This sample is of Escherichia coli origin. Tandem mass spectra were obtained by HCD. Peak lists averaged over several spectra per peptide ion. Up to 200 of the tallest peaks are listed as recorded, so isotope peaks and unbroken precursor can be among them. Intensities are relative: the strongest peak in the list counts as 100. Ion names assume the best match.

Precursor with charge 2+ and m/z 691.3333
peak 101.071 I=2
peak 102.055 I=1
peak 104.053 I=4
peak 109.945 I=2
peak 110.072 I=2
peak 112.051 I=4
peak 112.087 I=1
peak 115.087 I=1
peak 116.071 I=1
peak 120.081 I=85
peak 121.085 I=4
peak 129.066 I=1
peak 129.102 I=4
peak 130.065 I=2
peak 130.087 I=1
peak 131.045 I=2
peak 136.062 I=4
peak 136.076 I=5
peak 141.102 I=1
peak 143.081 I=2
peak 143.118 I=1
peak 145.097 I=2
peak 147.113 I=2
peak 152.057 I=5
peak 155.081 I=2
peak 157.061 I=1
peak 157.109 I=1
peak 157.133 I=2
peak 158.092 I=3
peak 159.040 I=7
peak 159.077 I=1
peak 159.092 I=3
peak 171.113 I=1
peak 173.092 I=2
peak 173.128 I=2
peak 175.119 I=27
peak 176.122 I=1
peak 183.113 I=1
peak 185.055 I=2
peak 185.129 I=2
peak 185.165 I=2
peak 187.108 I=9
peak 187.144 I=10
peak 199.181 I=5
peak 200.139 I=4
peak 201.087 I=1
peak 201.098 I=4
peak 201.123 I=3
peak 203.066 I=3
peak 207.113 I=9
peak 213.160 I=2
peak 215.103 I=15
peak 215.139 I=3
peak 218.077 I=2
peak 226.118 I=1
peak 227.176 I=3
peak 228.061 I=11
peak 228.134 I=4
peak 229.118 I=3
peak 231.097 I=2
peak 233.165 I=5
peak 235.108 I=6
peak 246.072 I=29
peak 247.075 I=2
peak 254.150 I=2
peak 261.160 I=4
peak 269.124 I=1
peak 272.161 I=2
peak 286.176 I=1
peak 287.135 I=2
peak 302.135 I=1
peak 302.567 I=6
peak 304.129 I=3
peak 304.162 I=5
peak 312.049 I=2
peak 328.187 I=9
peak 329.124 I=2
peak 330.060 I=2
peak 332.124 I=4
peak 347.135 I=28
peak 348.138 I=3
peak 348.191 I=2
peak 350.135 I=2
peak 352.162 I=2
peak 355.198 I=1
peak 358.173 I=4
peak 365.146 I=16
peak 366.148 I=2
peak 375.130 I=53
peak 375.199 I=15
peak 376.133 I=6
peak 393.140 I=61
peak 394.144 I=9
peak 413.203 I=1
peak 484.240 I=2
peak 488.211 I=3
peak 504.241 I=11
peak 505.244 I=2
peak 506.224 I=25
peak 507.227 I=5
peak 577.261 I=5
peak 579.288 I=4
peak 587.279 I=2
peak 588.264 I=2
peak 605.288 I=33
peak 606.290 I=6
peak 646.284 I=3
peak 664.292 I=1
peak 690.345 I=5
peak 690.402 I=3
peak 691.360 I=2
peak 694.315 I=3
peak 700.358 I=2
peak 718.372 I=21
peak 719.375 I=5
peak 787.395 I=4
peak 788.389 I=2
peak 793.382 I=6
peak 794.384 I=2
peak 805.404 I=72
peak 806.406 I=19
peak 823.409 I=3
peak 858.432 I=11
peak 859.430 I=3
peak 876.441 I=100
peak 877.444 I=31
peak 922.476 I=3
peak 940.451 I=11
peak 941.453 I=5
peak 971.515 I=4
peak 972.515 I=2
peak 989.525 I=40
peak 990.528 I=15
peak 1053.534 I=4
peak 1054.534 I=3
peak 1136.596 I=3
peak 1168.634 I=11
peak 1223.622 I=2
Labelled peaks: 102.06 -> immonium E, 112.09 -> immonium R-NH3, 120.08 -> immonium F, 121.09 -> immonium F isotope, 131.05 -> a1+, 157.11 -> y1-H2O+, 157.13 -> int LA-CO, 158.09 -> y1-NH3+, 159.04 -> b1+, 159.08 -> int AS, 173.09 -> int EA-CO, 173.13 -> int SL-CO, 175.12 -> y1+, 176.12 -> y1+ isotope, 183.11 -> int SL-H2O, 185.13 -> int LA, 187.14 -> int LT-CO, 201.09 -> int EA, 201.12 -> int SL, 207.11 -> int SF-CO, 215.14 -> int LT, 218.08 -> a2+, 228.06 -> b2-H2O+, 231.10 -> int TE, 233.17 -> int FL-CO, 235.11 -> int SF, 246.07 -> b2+, 247.08 -> b2+ isotope, 254.15 -> int LAS-H2O, 261.16 -> int FL, 272.16 -> int LAS, 287.14 -> y2-NH3+, 302.14 -> int TEA, 304.16 -> y2+, 348.19 -> int SFL, 358.17 -> y3-NH3+, 365.15 -> a3+, 366.15 -> a3+ isotope, 375.13 -> b3-H2O+, 375.20 -> y3+, 376.13 -> b3-H2O+ isotope, 393.14 -> b3+, 394.14 -> b3+ isotope, 488.21 -> b4-H2O+, 504.24 -> y4+, 505.24 -> y4+ isotope, 506.22 -> b4+, 507.23 -> b4+ isotope, 577.26 -> b5+, 587.28 -> y5-H2O+, 588.26 -> y5-NH3+, 605.29 -> y5+, 606.29 -> y5+ isotope, 646.28 -> b6-H2O+, 664.29 -> b6+, 700.36 -> y6-H2O+, 718.37 -> y6+, 719.38 -> y6+ isotope, 787.40 -> y7-H2O+, 788.39 -> y7-H2O+ isotope, 805.40 -> y7+, 806.41 -> y7+ isotope, 858.43 -> y8-H2O+, 859.43 -> y8-H2O+ isotope, 876.44 -> y8+, 877.44 -> y8+ isotope, 971.52 -> y9-H2O+, 972.52 -> y9-H2O+ isotope, 989.53 -> y9+, 990.53 -> y9+ isotope, 1136.60 -> y10+, 1223.62 -> y11+
Top hit: (+43.01)-DSFLASLTEAER
Match probability: 99%
Competing matches: n/a
Chemical formula: C58H92N16O23
Calculated monoisotopic mass: 1380.6521 Da
Bonds covered: 11 of 11
Protein: Stringent starvation protein A (sspA, P0ACA3)
Taxon: Escherichia coli
Order taken from the database: none